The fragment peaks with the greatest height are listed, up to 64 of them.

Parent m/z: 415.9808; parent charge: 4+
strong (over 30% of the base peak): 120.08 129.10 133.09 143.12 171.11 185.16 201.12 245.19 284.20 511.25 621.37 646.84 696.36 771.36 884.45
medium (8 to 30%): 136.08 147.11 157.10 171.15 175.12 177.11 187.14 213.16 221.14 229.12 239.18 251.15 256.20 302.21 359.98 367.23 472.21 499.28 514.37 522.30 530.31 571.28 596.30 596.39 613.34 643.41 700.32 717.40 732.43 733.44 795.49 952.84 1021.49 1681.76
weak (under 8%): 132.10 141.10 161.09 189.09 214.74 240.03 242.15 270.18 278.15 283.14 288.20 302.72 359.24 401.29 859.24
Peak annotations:
- y1, 175.12
- y3, 472.21
- y4, 571.28
- y5, 700.32
- y6, 771.36
- y7, 884.45
- y8, 1021.49
- y8^2, 511.25
- y10^2, 596.30
- y11^2, 646.84
- y12^2, 696.36
- b2, 171.11
- b3, 270.18
- a2, 143.12
Best match: LGVVTGLHLAEVC[Carbamidomethyl]HR
Confidence: high
Elemental formula: C72H121N23O20S; Matched intensity: 35%; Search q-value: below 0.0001; Source protein: Natural resistance-associated macrophage protein 2 (Slc11a2, P49282); Residues: 125-139

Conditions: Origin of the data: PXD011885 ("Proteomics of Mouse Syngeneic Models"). The analysed material came from Mus musculus. Conditions of this sample: strain: F9; tumor type: teratocarcinoma; extract: membrane-enriched fraction. The digest was prepared with trypsin. Instrument = Q Exactive; fragmentation = HCD.